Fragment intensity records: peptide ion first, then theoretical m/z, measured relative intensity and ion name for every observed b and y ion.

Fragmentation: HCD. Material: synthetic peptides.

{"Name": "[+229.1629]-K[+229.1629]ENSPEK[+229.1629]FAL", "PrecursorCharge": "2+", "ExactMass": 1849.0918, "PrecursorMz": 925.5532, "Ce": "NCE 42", "peaks": {"572.324": [15, "b6++"],"587.428": [100, "b1"],"707.465": [41, "y4"],"716.471": [62, "b2"],"750.953": [80, "b7++"],"824.487": [29, "b8++"],"830.514": [98, "b3"],"860.006": [17, "b9++"],"917.546": [57, "b4"],"933.561": [68, "y6"],"1020.593": [21, "y7"],"1134.636": [13, "y8"],"1143.641": [45, "b6"],"1263.678": [15, "y9"]}}

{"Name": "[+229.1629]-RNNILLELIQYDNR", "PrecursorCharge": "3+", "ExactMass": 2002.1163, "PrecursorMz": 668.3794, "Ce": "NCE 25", "peaks": {"175.119": [3, "y1"],"250.661": [1, "b2++"],"289.162": [62, "y2"],"307.682": [3, "b3++"],"348.159": [2, "y5++"],"364.224": [6, "b4++"],"404.189": [4, "y3"],"404.701": [3, "y6++"],"420.766": [16, "b5++"],"461.243": [1, "y7++"],"477.308": [16, "b6++"],"541.830": [34, "b7++"],"567.252": [11, "y4"],"598.372": [41, "b8++"],"654.914": [30, "b9++"],"695.311": [27, "y5"],"718.943": [22, "b10++"],"727.441": [2, "b4"],"800.475": [4, "b11++"],"808.395": [22, "y6"],"840.525": [4, "b5"],"857.988": [100, "b12++"],"915.010": [4, "b13++"],"921.479": [12, "y7"],"953.609": [3, "b6"],"1050.521": [10, "y8"],"1082.652": [5, "b7"],"1163.605": [8, "y9"],"1195.736": [5, "b8"],"1276.690": [2, "y10"],"1308.820": [2, "b9"]}}

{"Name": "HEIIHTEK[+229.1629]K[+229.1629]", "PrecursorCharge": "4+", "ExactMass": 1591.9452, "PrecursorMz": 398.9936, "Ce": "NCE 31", "peaks": {"267.109": [19, "b2"],"315.672": [10, "b5++"],"366.195": [6, "b6++"],"367.270": [22, "y2++"],"367.566": [18, "y5+++"],"376.276": [31, "y1"],"380.193": [23, "b3"],"431.792": [41, "y3++"],"482.316": [100, "y4++"],"485.969": [7, "y8+++"],"493.277": [28, "b4"],"550.845": [21, "y5++"]}}

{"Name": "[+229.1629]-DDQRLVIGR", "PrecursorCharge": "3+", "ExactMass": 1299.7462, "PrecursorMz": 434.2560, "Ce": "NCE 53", "peaks": {"175.119": [92, "y1"],"232.140": [44, "y2"],"345.197": [66, "b1"],"372.696": [25, "b4++"],"421.272": [3, "y7++"],"429.238": [2, "b5++"],"444.293": [44, "y4"],"460.224": [100, "b2"],"557.377": [26, "y5"],"588.283": [15, "b3"]}}

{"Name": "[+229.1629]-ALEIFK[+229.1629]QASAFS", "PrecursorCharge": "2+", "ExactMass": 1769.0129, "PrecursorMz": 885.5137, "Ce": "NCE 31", "peaks": {"253.118": [4, "y2"],"301.207": [25, "b1"],"414.291": [20, "b2"],"543.334": [33, "b3"],"580.876": [20, "b6++"],"610.283": [2, "y6"],"644.905": [41, "b7++"],"656.418": [20, "b4"],"680.424": [58, "b8++"],"723.940": [68, "b9++"],"759.458": [100, "b10++"],"803.486": [9, "b5"],"832.992": [100, "b11++"],"967.541": [10, "y7"],"1114.609": [13, "y8"],"1160.744": [3, "b6"],"1227.693": [11, "y9"],"1356.736": [4, "y10"],"1469.820": [6, "y11"]}}

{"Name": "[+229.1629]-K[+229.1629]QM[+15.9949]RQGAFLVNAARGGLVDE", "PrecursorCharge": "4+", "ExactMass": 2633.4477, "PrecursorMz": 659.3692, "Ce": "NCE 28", "peaks": {"148.060": [31, "y1"],"263.087": [63, "y2"],"362.156": [5, "y3"],"474.608": [5, "b8+++"],"501.254": [2, "y10++"],"512.302": [23, "b9+++"],"545.325": [40, "b10+++"],"583.340": [23, "b11+++"],"607.019": [10, "b12+++"],"630.698": [3, "b13+++"],"637.874": [2, "b7++"],"682.731": [8, "b14+++"],"711.408": [6, "b8++"],"720.746": [3, "b16+++"],"758.440": [39, "b17+++"],"767.950": [18, "b9++"],"791.463": [100, "b18+++"],"816.421": [9, "y8"],"817.484": [8, "b10++"],"829.805": [45, "b19+++"],"874.506": [2, "b11++"],"887.458": [5, "y9"],"1001.501": [16, "y10"],"1100.569": [5, "y11"]}}